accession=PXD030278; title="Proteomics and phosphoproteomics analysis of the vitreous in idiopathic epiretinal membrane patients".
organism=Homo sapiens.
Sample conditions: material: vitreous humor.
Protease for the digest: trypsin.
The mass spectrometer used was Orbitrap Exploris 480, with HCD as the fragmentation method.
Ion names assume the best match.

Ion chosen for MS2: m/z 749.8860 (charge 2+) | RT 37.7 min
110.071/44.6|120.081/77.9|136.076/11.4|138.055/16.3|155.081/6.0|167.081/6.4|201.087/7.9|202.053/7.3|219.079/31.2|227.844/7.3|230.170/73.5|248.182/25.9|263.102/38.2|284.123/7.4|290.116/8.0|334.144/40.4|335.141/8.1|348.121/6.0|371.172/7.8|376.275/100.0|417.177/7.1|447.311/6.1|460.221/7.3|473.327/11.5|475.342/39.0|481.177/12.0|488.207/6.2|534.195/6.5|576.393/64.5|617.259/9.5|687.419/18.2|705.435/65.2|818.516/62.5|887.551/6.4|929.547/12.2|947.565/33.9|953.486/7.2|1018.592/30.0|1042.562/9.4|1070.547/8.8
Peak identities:
ion	m/z
imm F	120.081
internal AE	201.087
internal AM(ox)	219.079
intact tag	230.170
b2	263.102
internal AM(ox)A	290.116
b3	334.144
internal M(ox)AE	348.121
y1	376.275
b4-CH4SO	417.177
y2	475.342
b4	481.177
b5-H2O	534.195
y3	576.393
b6-CH4SO	617.259
y4-H2O	687.419
y4	705.435
y5	818.516
y6-H2O	929.547
y6	947.565
y7	1018.592
Sequence: FDAM(ox)AELETVK(tmt)
Reliability: firm
Close rivals: none found
PTMs: oxidation on M4 and a TMT 6/10/11-plex tag on K11
Formula: C63[13C]4H108N13[15N]O22S
Calculated mass: 1497.7588 Da
Explained intensity: 78%
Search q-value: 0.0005
Protein's organism: Homo sapiens
Measured neutral mass: 1497.757 Da